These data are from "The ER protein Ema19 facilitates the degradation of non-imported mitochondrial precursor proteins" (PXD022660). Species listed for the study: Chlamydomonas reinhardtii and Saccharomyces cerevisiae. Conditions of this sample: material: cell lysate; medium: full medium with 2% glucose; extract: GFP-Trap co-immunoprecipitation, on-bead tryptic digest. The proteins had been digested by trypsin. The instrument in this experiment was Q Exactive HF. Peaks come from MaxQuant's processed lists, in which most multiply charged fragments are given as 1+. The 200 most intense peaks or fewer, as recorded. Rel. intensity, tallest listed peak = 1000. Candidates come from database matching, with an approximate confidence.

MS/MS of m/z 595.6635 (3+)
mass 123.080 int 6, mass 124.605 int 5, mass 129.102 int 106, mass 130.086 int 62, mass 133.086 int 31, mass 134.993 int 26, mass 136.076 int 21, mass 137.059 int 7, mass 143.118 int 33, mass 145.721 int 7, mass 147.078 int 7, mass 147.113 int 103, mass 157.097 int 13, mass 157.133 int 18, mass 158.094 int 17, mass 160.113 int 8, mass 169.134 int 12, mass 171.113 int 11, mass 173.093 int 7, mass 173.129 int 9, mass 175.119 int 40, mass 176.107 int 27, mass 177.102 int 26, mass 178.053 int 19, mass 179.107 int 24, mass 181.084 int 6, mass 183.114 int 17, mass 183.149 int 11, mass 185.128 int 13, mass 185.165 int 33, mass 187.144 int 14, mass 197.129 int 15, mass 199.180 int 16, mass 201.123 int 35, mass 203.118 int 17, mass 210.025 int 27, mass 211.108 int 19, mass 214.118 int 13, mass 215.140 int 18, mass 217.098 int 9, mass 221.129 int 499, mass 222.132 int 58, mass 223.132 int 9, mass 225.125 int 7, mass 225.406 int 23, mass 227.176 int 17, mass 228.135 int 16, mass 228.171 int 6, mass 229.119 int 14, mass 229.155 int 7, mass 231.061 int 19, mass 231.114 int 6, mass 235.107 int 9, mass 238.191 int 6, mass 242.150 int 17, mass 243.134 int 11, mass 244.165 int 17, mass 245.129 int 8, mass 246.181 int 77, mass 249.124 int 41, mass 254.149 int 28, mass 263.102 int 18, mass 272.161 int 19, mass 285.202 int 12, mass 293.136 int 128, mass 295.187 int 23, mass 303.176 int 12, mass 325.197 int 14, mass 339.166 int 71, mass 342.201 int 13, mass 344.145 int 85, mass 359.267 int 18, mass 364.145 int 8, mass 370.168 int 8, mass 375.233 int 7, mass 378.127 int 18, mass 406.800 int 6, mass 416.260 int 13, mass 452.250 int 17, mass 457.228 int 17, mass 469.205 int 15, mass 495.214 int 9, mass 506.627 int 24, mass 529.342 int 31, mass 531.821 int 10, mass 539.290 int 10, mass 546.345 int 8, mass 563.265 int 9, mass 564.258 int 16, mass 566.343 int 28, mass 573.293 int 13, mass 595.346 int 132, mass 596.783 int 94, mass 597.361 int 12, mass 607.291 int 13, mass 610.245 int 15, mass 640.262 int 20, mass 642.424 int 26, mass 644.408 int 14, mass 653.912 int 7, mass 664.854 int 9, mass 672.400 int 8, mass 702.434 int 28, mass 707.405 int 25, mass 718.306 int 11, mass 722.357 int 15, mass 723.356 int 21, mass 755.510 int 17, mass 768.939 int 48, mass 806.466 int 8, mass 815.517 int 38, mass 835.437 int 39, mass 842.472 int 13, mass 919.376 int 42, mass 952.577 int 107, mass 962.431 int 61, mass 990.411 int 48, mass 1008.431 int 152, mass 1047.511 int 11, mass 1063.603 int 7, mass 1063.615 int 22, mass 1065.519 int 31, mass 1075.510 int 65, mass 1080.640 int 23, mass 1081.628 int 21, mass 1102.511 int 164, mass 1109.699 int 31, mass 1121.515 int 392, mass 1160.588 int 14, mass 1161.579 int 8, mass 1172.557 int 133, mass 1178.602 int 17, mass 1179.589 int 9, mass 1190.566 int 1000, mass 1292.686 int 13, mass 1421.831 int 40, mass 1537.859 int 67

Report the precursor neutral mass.
Using (m/z − 1.00728) × 3, the mass is 1783.969 Da.

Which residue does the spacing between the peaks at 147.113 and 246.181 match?
The observed gap, 99.068, agrees with the residue mass of valine (V), 99.068.

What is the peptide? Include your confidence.
TFDDLLQHIETLIVK
Probability correct: 99%

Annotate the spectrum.
- y1-18, 129.102
- y1-17, 130.086
- y1, 147.113
- a2, 221.129
- a2+i, 222.132
- y2-18, 228.171
- y2-17, 229.155
- b2-18, 231.114
- y2, 246.181
- b2, 249.124
- internal DLL, 342.201
- internal DDL, 344.145
- y3, 359.267
- b3, 364.145
- internal FDD, 378.127
- internal DDLL, 457.228
- y9-18^2, 531.821
- y10^2, 597.361
- y11^2, 653.912
- y6, 702.434
- y13^2, 768.939
- y7, 815.517
- y14^2, 842.472
- y8, 952.577
- y9-17, 1063.615
- b9-18, 1065.519
- y9, 1080.640
- y12, 1421.831

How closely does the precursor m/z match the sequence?
That is an error of -1.9 ppm, since the calculated m/z is 595.6646.

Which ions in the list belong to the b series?
b2 and b3.

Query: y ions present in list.
y1, y2, y3, y6, y7, y8, y9, y10, y11, y12, y13 and y14.